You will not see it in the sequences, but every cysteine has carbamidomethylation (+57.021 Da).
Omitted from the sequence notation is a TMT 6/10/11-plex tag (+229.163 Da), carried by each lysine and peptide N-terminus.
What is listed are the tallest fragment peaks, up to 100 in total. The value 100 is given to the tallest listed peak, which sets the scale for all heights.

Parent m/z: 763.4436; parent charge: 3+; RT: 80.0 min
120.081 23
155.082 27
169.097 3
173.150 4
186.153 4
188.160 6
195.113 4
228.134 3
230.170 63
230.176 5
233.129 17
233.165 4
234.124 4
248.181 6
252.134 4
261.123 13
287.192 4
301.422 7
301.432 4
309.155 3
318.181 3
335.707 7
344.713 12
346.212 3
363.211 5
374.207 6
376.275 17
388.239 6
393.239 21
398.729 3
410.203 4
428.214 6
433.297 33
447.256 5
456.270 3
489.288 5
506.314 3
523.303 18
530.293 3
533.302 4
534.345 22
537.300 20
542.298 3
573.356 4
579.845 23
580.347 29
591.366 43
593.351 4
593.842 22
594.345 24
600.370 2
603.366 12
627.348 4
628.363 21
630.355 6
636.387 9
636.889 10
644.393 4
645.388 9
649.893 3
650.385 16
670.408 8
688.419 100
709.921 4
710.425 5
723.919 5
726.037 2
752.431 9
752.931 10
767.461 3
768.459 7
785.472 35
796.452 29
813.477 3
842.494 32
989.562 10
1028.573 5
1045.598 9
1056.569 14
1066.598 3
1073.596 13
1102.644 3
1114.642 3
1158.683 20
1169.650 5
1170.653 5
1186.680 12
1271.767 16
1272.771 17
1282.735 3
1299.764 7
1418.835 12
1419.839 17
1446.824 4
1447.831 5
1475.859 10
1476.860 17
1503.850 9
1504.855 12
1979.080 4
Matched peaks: 376.275: y1 +K, 433.297: y2 +G, 534.345: y3 +T, 591.366: y4 +G, 688.419: y5 +P, 344.713: y5²⁺, 785.472: y6 +P, 393.239: y6²⁺, 842.494: y7 +G, 989.562: y8 +F, 1102.644: y9 +I, 1475.859: y12 +PYI, 287.192: b1 +G, 388.239: b2 +T, 489.288: b3 +T, 645.388: b4 +R, 813.477: b6 +PA, 1073.596: b8 +PY, 537.300: b8²⁺, 1186.680: b9 +I, 593.842: b9²⁺, 1299.764: b10 +I, 650.385: b10²⁺, 1446.824: b11 +F, 723.919: b11²⁺, 1503.850: b12 +G, 752.431: b12²⁺, 573.356: y4-H2O, 670.408: y5-H2O, 335.707: y5-H2O²⁺, 767.461: y6-H2O, 628.363: b4-NH3, 363.211: b5-NH3²⁺, 796.452: b6-NH3, 398.729: b6-NH3²⁺, 447.256: b7-NH3²⁺, 1056.569: b8-NH3, 1169.650: b9-NH3, 1282.735: b10-NH3, 1045.598: a8, 1158.683: a9, 1271.767: a10, 1418.835: a11, 155.082: int GP, 169.097: int PA, 195.113: int PP, 233.129: int PY-CO, 252.134: int GPP, 261.123: int PY, 309.155: int GPPG, 318.181: int IFG, 374.207: int PYI, 410.203: int PPGTG, 542.298: int PAPYI, 120.081: immonium F, 230.170: cleaved tag, 594.345: b9²⁺ isotope, 752.931: b12²⁺ isotope, 1170.653: b9-NH3 isotope, 1272.771: a10 isotope, 1419.839: a11 isotope, 1447.831: b11 isotope, 1476.860: y12 isotope, 1504.855: b12 isotope
Peptide candidates:
1) GTTRPAPYIIFGPPGTGK (confidence 0.99)
Modified residues: only the fixed ones
Molecular formula: C101[13C]8H172N24[15N]2O27
Mass error: -0.2 ppm
Intensity explained: 80%
Bonds covered: 15 of 17
Taxon: Mus musculus
Measured neutral mass: 2287.309 Da
Stretches of unproven order: P5-A6, P7-Y8

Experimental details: The sample was prepared from Mus musculus. Recorded for this sample: run type: fraction series; material: hippocampus; time: 12 months of age; extract: RIPA-insoluble fraction (8 M urea, 2% SDS); tmt mix: wild type and N40K transgenic; fraction: 29. Proteins were cut into peptides with trypsin. Fragmentation by HCD; spectra measured on Q Exactive HF.